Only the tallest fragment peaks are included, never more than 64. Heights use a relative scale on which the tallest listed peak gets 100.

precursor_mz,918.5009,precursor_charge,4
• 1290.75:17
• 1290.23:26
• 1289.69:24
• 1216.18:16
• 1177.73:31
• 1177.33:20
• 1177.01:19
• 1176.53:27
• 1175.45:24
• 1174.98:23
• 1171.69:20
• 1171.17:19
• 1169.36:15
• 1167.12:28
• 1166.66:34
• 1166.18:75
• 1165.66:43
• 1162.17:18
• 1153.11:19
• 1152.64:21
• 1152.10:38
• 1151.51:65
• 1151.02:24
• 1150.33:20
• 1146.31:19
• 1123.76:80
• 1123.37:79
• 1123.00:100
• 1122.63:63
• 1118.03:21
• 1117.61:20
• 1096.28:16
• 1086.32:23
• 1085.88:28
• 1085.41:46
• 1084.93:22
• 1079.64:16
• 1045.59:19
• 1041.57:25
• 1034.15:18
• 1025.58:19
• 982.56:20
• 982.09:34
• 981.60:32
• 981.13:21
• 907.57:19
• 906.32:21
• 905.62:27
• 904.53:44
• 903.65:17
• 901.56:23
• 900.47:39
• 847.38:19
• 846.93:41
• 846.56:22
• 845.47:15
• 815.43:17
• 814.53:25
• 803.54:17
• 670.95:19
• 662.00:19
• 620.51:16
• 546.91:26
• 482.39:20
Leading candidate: (+304.21)-IK(+304.21)IEFTPEQIEEFK(+304.21)EAFQLFDR as its M+1 isotope
ID confidence: 0.25
Lower-ranked matches: (+304.21)-IK(+304.21)IEFTPEQIEEFK(+304.21)EAFQ(+0.98)LFDR (0.05); another sequence or form (0.70)
Peaks accounted for for the leading candidate: b10^2+ (904.53), y16^2+ (1165.66), b4^2+ (546.91), y18^2+ (1289.69), b3^2+ (482.39), y8 (1025.58), b6^2+ (670.95), b5^2+ (620.51), y17^2+ (1216.18)

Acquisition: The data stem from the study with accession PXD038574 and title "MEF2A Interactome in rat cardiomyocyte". The specimen is from Rattus norvegicus. Sample details: strain: Sprague Dawley; material: primary neonatal cardiomyocytes; treatment: anti-Flag immunoprecipitation; medium: DMEM/F12 with 10% fetal bovine serum; mixed conditions: 3 Flag-MEF2A transfected and 3 non-transfected control IPs. The digestion used trypsin. Acquired on Orbitrap Fusion with CID. Expect fragment mass errors of up to 0.5 m/z.